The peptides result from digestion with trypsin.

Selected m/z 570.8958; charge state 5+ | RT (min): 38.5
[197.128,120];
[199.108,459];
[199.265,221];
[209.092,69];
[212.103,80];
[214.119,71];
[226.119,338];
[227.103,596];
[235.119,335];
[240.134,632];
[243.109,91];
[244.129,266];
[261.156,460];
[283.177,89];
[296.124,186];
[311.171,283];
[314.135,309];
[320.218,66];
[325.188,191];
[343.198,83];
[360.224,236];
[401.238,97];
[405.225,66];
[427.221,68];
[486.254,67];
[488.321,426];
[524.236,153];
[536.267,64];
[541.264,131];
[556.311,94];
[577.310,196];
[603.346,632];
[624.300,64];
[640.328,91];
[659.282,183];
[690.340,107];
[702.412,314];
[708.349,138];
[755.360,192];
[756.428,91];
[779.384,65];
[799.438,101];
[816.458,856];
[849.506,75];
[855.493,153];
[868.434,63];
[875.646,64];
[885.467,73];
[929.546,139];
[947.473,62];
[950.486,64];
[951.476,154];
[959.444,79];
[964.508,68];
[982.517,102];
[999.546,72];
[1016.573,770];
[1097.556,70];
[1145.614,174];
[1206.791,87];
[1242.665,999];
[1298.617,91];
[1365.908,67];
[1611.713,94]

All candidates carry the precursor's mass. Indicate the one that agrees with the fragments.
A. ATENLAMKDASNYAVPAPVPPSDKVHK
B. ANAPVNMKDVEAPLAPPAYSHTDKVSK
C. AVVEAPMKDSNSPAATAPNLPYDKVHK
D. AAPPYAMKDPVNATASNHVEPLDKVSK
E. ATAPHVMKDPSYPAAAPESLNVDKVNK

Option E.

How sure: 99%
Ions assigned:
  261.16 y2
  360.22 y3
  488.32 y4
  603.35 y5
  702.41 y6
  816.46 y7
  929.55 y8
  1016.57 y9
  1145.61 y10
  1242.67 y11
  950.49 y18++
  244.13 b3
  577.31 b6
  708.35 b7
  951.48 b9
  1298.62 b12
  343.20 y3-NH3
  799.44 y7-NH3
  999.55 y9-NH3
  226.12 b3-H2O
  690.34 b7-H2O
  199.11 internal PE-CO
  209.09 internal PE-H2O
  214.12 internal NV
  227.10 internal PE
  235.12 internal PH
  240.13 internal PAA
  296.12 internal PES-H2O
  311.17 internal PAAA
  314.14 internal PES
  405.23 internal APHV
  427.22 internal PESL
  541.26 internal PESLN
  640.33 internal PESLNV